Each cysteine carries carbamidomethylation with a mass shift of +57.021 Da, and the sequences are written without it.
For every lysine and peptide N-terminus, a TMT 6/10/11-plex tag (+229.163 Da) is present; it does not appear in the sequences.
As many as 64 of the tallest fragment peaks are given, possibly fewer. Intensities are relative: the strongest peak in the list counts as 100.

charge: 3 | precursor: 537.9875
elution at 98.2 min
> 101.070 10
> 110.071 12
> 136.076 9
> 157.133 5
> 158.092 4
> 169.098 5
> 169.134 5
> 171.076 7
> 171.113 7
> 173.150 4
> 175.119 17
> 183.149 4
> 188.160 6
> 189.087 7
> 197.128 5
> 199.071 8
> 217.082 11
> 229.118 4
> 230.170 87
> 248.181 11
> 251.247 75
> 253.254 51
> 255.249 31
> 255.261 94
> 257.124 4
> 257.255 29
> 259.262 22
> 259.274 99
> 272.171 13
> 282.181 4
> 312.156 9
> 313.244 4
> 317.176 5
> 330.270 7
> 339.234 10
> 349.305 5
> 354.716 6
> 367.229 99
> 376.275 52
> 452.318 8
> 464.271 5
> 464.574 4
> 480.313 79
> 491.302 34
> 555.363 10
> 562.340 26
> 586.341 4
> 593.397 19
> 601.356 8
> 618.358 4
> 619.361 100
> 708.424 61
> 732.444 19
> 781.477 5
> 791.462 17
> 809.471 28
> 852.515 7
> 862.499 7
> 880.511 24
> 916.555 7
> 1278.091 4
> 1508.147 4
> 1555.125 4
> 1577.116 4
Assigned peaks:
376.275 → y1+
491.302 → y2+
562.340 → y3+
619.361 → y4+
732.444 → y5+
367.229 → b1+
480.313 → b2+
593.397 → b3+
708.424 → b4+
354.716 → b4++
809.471 → b5+
880.511 → b6+
601.356 → y4-H2O+
791.462 → b5-H2O+
862.499 → b6-H2O+
339.234 → a1+
452.318 → a2+
781.477 → a5+
852.515 → a6+
171.113 → int(IG)
189.087 → int(DT-CO)
199.071 → int(DT-H2O)
217.082 → int(DT)
229.118 → int(LD)
110.071 → H immonium
230.170 → whole tag
Ranked matches:
- HILDTAIGADK (0.99)
Modifications: only the fixed ones
Molecular formula: C66[13C]8H124N16[15N]2O21
Matched intensity: 56%
Backbone bonds with an ion: 10 of 10
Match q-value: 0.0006
Protein's organism: Mytilus galloprovincialis
Neutral mass: 1610.941 Da

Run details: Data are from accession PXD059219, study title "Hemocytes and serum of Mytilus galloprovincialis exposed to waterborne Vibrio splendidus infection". Sample species: Mytilus galloprovincialis. Sample details: run type: fraction series; material: hemocytes; tmt mix: 5 control and 5 Vibrio splendidus infected pools; fraction: high pH fraction 5. Protein cleavage by trypsin. MS/MS acquired on LTQ Orbitrap Elite.